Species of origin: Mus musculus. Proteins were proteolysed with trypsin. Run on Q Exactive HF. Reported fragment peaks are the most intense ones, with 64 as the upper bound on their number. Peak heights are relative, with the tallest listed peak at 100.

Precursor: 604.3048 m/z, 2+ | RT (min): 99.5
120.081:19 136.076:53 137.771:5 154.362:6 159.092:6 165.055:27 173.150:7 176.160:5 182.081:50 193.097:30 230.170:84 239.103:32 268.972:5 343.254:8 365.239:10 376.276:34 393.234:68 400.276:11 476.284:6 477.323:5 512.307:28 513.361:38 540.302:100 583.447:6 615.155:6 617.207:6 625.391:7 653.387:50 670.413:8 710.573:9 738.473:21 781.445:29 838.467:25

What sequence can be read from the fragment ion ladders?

The precursor m/z of 604.3048 at charge 2+ translates to a neutral mass of 1206.595 Da.

Here is the b series, read from the N-terminus and starting from a proton (1.007):
b1 393.234: +392.227 = Y with the terminal +229.16
b2 540.302: +147.068 = F
b3 653.387: +113.085 = L/I
b4 781.445: +128.058 = Q
b5 838.467: +57.022 = G
Step from the last b ion to MH+ less water: 351.12 = residues not identified by this step

What the steps support is (+229.16)-YFLQG<351.12>; they leave the rest open. L = Leu or Ile.

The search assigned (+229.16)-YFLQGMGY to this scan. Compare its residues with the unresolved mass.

351.12 = MGY (calculated 351.125)
Its calculated mass is 1206.595 Da, and the precursor gives 1206.595.

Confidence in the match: confident, 99%
Peak labels: y_1 182.081 | y_2 239.103 | b_1 393.234 | b_2 540.302 | b_3 653.387 | b_4 781.445 | b_5 838.467 | a_1 365.239 | a_2 512.307 | a_3 625.391 | immonium F 120.081 | immonium Y 136.076 | tag ion 230.170